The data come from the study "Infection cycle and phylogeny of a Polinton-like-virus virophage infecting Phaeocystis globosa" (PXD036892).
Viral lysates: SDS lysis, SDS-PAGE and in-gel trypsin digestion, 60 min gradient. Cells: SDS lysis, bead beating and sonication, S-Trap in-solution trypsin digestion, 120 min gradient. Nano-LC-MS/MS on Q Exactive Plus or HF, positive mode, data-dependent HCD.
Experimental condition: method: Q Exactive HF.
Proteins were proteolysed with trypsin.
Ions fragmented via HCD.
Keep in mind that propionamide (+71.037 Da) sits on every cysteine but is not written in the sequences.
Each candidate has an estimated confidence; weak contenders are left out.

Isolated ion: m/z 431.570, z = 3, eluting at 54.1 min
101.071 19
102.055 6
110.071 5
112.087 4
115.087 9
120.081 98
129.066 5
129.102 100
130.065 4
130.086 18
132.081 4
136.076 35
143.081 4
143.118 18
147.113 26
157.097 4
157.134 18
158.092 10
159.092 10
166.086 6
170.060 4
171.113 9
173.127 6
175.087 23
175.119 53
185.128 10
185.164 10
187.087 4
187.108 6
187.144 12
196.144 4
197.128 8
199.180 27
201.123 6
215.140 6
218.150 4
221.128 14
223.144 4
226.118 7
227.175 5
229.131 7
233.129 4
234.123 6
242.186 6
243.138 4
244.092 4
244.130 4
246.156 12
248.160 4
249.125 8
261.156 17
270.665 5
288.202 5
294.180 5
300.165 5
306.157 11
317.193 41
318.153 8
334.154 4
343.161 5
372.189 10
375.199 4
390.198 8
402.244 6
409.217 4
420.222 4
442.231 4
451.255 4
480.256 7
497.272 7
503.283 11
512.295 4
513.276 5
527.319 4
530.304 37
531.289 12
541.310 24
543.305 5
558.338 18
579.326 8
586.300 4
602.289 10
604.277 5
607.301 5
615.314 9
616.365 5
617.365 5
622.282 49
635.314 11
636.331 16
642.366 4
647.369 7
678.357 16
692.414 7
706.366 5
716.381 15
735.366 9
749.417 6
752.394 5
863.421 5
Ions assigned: 175.119 (y1 +R), 246.156 (y2 +A), 317.193 (y3 +A), 558.338 (y5 +QI), 420.222 (b4), 622.282 (b6 +SD), 735.366 (b7 +L), 863.421 (b8 +Q), 158.092 (y1-NH3), 229.131 (y2-NH3), 300.165 (y3-NH3), 541.310 (y5-NH3), 604.277 (b6-H2O), 101.071 (imm(Q)), 112.087 (imm(R-NH3)), 120.081 (imm(F))
First choice: KSGFSDLQIAAR
Certainty: high, 99%
PTMs: none; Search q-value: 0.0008; Precursor neutral mass: 1291.688 Da; Order taken from the database: K1-F4, S5-D6